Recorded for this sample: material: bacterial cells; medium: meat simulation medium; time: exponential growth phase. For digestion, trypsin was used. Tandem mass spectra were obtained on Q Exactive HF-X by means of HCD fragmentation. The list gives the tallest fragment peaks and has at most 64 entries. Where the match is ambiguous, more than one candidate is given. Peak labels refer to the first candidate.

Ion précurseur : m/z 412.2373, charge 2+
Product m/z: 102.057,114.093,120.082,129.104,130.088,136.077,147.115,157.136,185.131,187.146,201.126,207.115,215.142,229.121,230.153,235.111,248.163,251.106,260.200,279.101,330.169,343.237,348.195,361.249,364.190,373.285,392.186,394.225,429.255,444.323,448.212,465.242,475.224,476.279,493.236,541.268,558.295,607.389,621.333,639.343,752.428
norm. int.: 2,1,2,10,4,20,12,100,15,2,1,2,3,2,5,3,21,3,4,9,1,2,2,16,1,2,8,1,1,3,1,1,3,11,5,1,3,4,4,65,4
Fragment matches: y1-H2O (129.104); y1-NH3 (130.088); immonium Y (136.077); y1 (147.115); a2 (157.136); b2 (185.131); int(LT-CO) (187.146); int(DL-CO) (201.126); int(LT) (215.142); int(DL) (229.121); y2-H2O (230.153); y2 (248.163); int(YD-CO) (251.106); int(YD) (279.101); int(DLT) (330.169); y3-H2O (343.237); b3 (348.195); y3 (361.249); int(IYD) (392.186); y4 (476.279); int(YDLT) (493.236); b5-H2O (558.295); y5-H2O (621.333); y5 (639.343); y6 (752.428)
Match: AIYDLTK
Estimated confidence: almost certain
Modifications: none
Chemical formula: C38H62N8O12
Mass error: +13.7 ppm
Cleavages seen: 6 of 6
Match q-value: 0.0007